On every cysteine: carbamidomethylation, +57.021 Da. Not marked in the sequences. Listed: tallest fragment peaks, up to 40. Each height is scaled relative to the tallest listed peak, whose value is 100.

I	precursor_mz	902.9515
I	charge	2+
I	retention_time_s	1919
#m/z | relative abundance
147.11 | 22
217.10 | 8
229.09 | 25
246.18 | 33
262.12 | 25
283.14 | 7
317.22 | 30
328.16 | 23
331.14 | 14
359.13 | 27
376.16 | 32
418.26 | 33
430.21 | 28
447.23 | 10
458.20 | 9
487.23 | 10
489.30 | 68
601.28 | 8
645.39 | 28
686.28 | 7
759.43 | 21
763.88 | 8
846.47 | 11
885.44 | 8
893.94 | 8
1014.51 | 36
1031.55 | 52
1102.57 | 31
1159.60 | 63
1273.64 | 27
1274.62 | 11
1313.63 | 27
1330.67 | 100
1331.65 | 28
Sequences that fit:
1. FNGGVGNGAQGSNGVATAVK (99%)
PTMs: none; Chemical formula: C75H121N25O27; Theoretical neutral mass: 1803.8864 Da; Error: +1.1 ppm; Matched intensity: 85%; Cleavages seen: 15 of 19; Source protein: Phosphate-binding protein (RAM_46195, A0A9R0P7J7); Residues: 225-244; Protein's organism: Amycolatopsis mediterranei; Precursor neutral mass: 1803.888 Da
Assigned peaks: y1 at 147.11, int NGG at 229.09, y2 at 246.18, b2 at 262.12, y3 at 317.22, int NGGV at 328.16, b4-NH3 at 359.13, b4 at 376.16, y4 at 418.26, b5-NH3 at 458.20, y5 at 489.30, y7 at 645.39, b8-NH3 at 686.28, y8 at 759.43, y18-NH3²⁺ at 763.88, y9 at 846.47, precursor-H2O²⁺ at 893.94, y11-NH3 at 1014.51, y11 at 1031.55, y12 at 1102.57, y13 at 1159.60, y14 at 1273.64, y15-NH3 at 1313.63, y15 at 1330.67

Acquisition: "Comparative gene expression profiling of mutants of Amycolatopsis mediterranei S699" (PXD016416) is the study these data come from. Sample source (organism): Amycolatopsis mediterranei S699. Recorded for this sample: material: cells. Enzyme used for proteolysis: trypsin. MS instrument: Q Exactive.